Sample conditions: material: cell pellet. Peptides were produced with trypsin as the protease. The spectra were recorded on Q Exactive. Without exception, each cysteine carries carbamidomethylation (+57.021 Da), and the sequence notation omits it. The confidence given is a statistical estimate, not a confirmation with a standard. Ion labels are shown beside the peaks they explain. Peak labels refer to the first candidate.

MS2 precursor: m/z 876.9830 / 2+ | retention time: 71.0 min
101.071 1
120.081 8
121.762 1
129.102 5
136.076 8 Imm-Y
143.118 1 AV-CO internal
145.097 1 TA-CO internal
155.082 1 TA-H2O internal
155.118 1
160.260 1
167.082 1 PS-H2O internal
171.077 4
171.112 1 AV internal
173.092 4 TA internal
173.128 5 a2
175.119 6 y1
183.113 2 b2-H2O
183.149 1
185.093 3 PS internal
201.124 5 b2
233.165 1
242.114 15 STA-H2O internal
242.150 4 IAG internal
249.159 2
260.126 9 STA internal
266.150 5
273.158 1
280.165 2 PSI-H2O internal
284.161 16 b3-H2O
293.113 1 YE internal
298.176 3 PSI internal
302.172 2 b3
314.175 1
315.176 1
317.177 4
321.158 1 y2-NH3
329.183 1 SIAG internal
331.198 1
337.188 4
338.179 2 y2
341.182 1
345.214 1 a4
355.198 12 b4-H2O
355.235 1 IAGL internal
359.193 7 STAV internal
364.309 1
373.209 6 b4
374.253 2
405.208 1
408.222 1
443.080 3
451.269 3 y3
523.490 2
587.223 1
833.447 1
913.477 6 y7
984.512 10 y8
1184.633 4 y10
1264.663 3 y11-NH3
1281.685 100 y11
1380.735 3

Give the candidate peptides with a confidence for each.
ISTAVPSIAGLYELYR
Estimated probability: 99%
Alternatives: none in contention

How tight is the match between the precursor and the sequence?
The deviation from the calculated m/z of 876.9802 is +3.2 ppm.

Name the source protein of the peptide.
Uncharacterized protein (FUT82_08955, A0A0B7GSU9, Treponema phagedenis), residues 34 to 49.